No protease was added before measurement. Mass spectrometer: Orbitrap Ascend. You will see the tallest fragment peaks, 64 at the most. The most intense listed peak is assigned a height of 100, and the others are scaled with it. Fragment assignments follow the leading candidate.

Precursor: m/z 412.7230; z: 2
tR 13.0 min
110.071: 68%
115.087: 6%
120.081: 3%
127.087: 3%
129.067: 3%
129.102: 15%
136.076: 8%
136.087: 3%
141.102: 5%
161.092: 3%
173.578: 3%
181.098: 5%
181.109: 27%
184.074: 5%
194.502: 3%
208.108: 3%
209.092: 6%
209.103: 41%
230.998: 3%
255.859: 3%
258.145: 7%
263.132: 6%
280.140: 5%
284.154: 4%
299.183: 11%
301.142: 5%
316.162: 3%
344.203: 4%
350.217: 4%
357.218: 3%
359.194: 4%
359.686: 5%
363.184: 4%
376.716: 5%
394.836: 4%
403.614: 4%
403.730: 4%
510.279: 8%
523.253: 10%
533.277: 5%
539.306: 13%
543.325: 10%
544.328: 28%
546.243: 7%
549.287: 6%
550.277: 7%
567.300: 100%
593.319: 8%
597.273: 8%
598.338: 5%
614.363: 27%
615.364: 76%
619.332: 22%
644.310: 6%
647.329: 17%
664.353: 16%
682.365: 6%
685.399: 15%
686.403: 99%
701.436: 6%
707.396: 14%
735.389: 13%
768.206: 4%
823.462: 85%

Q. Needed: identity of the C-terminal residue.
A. Alanine, written A.

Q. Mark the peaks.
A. y2 at 161.09, y3 at 258.15, y7 at 682.37, b3 at 299.18, b5 at 510.28, b6 at 567.30, b6++ at 284.15, b7 at 664.35, b8 at 735.39, b6-H2O at 549.29, b6-NH3 at 550.28, b7-NH3 at 647.33, b8-H2O++ at 359.19, b8-NH3++ at 359.69, a2 at 115.09, a6 at 539.31, a8 at 707.40

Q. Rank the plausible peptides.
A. AARPNGPAA (confidence 99%)

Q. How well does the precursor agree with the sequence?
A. +1.7 ppm, based on a calculated m/z of 412.7223.

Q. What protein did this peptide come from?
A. Ras-related protein Rab-5C (RAB5C, P51148), residues 7 to 15.